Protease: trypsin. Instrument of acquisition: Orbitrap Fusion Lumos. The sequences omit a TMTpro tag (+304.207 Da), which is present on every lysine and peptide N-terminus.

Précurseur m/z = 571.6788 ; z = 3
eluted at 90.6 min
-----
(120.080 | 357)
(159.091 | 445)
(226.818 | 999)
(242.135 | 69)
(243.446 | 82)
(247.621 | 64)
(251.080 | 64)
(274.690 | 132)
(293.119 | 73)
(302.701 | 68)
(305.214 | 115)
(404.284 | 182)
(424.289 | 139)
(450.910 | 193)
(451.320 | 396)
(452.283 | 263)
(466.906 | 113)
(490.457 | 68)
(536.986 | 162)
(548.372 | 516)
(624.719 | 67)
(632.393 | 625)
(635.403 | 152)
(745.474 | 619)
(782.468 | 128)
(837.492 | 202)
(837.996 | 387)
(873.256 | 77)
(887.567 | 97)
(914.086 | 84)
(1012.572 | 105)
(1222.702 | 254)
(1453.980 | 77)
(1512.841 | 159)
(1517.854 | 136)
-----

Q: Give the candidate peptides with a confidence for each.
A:
- VIDLWFSPK	99%

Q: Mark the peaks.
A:
120.080: imm(F)
159.091: imm(W)
274.690: y2++
305.214: intact tag
404.284: b1
451.320: y1
548.372: y2
632.393: b3
635.403: y3
745.474: b4
782.468: y4

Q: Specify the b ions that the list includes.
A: b1, b3 and b4.